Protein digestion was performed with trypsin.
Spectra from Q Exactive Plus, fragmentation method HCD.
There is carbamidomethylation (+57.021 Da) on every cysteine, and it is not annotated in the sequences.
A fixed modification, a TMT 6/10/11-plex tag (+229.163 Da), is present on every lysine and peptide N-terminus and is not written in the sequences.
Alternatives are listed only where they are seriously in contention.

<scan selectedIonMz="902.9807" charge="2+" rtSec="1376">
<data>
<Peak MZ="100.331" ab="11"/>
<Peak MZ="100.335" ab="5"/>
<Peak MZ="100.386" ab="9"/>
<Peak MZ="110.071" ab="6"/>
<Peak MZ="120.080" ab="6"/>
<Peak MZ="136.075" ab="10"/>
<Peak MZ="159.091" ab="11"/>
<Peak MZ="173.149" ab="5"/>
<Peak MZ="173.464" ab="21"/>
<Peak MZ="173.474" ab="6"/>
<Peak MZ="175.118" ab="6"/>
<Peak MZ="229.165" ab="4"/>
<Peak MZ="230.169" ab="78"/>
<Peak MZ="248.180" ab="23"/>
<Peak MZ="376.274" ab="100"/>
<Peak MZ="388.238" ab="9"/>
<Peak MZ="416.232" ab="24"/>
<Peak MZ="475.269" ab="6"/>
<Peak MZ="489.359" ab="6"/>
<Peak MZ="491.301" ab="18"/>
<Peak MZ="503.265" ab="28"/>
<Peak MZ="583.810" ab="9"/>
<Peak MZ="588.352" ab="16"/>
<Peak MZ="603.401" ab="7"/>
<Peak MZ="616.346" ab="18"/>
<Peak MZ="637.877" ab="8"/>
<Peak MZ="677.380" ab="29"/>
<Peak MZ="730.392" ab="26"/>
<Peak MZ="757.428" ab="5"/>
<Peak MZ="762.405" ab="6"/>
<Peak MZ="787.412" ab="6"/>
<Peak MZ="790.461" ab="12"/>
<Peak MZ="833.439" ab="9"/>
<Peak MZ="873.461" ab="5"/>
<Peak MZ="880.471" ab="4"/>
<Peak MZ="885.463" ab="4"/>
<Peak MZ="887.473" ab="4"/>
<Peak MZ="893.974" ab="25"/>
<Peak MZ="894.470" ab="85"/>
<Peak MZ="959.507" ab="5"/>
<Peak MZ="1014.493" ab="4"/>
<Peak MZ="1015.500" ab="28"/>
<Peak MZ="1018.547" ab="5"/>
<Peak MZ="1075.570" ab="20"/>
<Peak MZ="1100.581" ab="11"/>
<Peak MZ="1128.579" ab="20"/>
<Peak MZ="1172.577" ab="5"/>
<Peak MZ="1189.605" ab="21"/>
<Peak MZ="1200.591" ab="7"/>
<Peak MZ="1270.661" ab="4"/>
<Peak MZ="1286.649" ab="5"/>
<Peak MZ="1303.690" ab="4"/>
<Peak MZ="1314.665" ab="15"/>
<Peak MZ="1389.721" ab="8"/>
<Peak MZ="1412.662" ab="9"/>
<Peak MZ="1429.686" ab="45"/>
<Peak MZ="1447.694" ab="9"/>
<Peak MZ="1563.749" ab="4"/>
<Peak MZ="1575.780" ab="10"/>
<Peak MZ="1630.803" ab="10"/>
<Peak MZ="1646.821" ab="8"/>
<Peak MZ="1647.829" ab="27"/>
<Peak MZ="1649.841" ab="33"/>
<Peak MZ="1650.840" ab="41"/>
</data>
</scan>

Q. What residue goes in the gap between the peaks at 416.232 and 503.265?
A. The two peaks differ by 87.033; this matches serine (S), residue mass 87.032.

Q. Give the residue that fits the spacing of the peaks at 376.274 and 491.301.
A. A gap of 115.027 fits aspartate (D), residue mass 115.027.

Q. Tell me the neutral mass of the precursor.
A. 1803.947 Da, calculated as (m/z − 1.00728) × 2.

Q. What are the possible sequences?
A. GESINGNNLWDK - 0.99

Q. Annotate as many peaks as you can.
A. 376.27 -> y1 | 491.30 -> y2 | 677.38 -> y3 | 790.46 -> y4 | 1018.55 -> y6 | 1075.57 -> y7 | 1189.61 -> y8 | 1389.72 -> y10 | 416.23 -> b2 | 503.27 -> b3 | 616.35 -> b4 | 730.39 -> b5 | 787.41 -> b6 | 1015.50 -> b8 | 1128.58 -> b9 | 1314.67 -> b10 | 1429.69 -> b11 | 887.47 -> y5-NH3 | 1172.58 -> y8-NH3 | 1412.66 -> b11-NH3 | 388.24 -> a2 | 475.27 -> a3 | 588.35 -> a4 | 1100.58 -> a9 | 893.97 -> precursor-H2O++ | 894.47 -> precursor-NH3++ | 159.09 -> W immonium | 230.17 -> intact tag

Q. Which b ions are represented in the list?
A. b2, b3, b4, b5, b6, b8, b9, b10 and b11.

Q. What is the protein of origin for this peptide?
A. SH3b domain-containing protein (CTHT_0064900, G0SG36, Chaetomium thermophilum), residues 57 to 68.